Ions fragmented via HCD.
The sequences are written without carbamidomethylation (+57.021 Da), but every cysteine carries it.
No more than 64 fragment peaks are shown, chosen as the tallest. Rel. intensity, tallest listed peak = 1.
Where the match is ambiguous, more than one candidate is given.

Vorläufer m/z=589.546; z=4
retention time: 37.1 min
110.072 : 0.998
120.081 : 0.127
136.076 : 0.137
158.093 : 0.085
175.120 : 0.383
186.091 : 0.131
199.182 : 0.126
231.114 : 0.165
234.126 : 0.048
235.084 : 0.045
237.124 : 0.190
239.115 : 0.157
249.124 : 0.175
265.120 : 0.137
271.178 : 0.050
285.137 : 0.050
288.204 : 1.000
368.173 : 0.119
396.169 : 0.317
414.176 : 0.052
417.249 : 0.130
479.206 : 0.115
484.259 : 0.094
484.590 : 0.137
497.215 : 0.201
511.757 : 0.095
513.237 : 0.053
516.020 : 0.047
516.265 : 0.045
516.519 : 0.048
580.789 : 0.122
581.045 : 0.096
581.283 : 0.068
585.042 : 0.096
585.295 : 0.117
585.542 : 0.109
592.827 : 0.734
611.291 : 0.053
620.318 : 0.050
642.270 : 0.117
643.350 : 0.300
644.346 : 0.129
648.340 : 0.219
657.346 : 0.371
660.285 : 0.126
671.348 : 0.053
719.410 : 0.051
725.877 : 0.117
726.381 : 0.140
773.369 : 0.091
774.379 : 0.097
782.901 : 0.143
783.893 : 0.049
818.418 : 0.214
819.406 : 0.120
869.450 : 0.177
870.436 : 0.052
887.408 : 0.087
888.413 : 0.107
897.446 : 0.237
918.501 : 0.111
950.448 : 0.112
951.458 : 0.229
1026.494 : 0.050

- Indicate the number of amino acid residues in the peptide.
  19 residues.

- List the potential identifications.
  EFHTYLNHEGQLSRPEELR [very high, 99%]

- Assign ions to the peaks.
  immonium H = 110.07 | immonium F = 120.08 | immonium Y = 136.08 | y1-NH3 = 158.09 | y1 = 175.12 | int TY-CO = 237.12 | int HT = 239.12 | a2 = 249.12 | int TY = 265.12 | y2-NH3 = 271.18 | int FH = 285.14 | y2 = 288.20 | b3-H2O = 396.17 | b3 = 414.18 | y3 = 417.25 | y12^3+ = 484.26 | y12^3+ 13C = 484.59 | b4-H2O = 497.22 | b8-NH3^2+ = 513.24 | precursor-H2O^4+ = 585.04 | precursor-NH3^4+ = 585.30 | precursor-NH3^4+ 13C = 585.54 | y10^2+ = 592.83 | y5 = 643.35 | y11-H2O^2+ = 648.34 | y11^2+ = 657.35 | b5-H2O = 660.29 | y12^2+ = 725.88 | y12^2+ 13C = 726.38 | b6-H2O = 773.37 | y13-NH3^2+ = 774.38 | y13^2+ = 782.90 | y7-NH3 = 869.45 | b7-H2O = 887.41

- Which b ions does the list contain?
  b3.